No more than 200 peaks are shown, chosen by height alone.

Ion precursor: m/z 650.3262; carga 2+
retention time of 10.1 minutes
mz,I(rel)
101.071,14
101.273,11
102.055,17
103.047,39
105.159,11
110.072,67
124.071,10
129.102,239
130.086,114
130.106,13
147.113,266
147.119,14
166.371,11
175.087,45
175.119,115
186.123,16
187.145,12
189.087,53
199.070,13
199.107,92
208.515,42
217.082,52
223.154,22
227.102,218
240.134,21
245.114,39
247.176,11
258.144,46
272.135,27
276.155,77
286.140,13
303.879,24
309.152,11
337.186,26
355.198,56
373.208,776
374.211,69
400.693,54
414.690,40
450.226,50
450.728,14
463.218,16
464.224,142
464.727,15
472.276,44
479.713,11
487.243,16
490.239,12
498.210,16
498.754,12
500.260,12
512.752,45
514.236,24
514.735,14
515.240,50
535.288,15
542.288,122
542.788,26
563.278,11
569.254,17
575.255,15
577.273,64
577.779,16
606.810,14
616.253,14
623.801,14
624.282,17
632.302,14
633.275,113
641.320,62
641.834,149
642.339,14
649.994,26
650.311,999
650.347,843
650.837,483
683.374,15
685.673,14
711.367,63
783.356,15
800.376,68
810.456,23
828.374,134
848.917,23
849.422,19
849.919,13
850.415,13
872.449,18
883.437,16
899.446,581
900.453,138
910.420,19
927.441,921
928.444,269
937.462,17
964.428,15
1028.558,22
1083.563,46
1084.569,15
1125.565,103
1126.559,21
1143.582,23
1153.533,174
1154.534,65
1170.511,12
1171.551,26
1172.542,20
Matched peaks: y(1) 147.113; y(2) 276.155; y(3) 373.208; y(4) 472.276; y(10) 1083.563; y(10)++ 542.288; y(11)++ 606.810; b(2) 217.082; b(6) 624.282; b(8) 828.374; b(8)++ 414.690; b(9) 927.441; b(9)++ 464.224; b(10)++ 512.752; b(11) 1153.533; b(11)++ 577.273; y(1)-H2O 129.102; y(1)-NH3 130.086; y(2)-H2O 258.144; y(3)-H2O 355.198; b(2)-H2O 199.070; b(9)-NH3 910.420; a(2) 189.087; a(8) 800.376; a(9) 899.446; parent-H2O++ 641.320; internal PE-CO 199.107; internal PE 227.102; imm E 102.055; imm H 110.072; y(1)-H2O isotope 130.106; y(3) isotope 374.211; b(9)++ isotope 464.727; y(10)++ isotope 542.788; b(11)++ isotope 577.779; a(9) isotope 900.453; b(9) isotope 928.444; y(10) isotope 1084.569; b(11) isotope 1154.534
Ranking: {"SEGGHRGFVPEK": "99%"}
Mods: none
Calculated mass: 1298.6367 Da
Precursor mass error: +0.8 ppm
Share of listed intensity explained: 56%
Bond coverage: 7 of 11
Observed mass: 1298.638 Da

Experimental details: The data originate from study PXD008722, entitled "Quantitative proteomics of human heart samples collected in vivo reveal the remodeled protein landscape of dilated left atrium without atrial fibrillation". The sample analysed here came from Homo sapiens. The sample: material: right atrium biopsy; clinical group: mitral valve regurgitation; fraction: 6. Cleaved with trypsin. Instrument: Q Exactive; fragmentation: HCD.